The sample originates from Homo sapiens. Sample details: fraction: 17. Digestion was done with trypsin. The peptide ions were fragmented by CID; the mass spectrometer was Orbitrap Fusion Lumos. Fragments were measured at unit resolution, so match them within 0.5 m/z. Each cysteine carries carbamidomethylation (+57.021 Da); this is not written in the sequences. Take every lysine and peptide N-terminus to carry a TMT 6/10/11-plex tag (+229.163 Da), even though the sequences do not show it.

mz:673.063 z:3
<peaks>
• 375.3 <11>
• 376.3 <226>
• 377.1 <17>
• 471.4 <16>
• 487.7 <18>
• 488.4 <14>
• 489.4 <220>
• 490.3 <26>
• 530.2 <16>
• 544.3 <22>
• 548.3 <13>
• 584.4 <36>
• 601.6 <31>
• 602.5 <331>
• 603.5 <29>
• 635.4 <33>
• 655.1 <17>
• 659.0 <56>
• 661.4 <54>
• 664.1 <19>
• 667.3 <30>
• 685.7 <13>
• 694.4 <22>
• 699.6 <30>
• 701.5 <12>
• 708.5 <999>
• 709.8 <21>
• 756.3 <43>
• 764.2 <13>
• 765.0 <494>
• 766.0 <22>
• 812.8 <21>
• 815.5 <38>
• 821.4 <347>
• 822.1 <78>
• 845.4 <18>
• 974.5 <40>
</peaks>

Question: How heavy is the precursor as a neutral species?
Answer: The calculation (m/z − 1.00728) × 3 returns 2016.167 Da.

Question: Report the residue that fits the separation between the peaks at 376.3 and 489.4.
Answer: Delta = 113.1; match: leucine or isoleucine (L/I) (residue mass 113.1).

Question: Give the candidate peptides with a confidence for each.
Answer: GNFSPLELDNVLLK (99%)

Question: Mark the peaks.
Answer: 708.5 is b(11)++, 765.0 is b(12)++, 821.4 is b(13)++, 602.5 is y(3), 376.3 is y(1), 489.4 is y(2), 659.0 is b(10)++, 974.5 is b(7), 815.5 is y(5), 584.4 is y(3)-H2O, 635.4 is b(4), 603.5 is y(3) 13C, 490.3 is y(2) 13C, 544.3 is b(8)++, 845.4 is b(6), 377.1 is y(1) 13C, 548.3 is b(3)

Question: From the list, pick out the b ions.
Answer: b3, b4, b6, b7, b8, b10, b11, b12 and b13.

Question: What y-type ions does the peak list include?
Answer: y1, y2, y3 and y5.

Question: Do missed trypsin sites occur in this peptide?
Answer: Zero missed sites.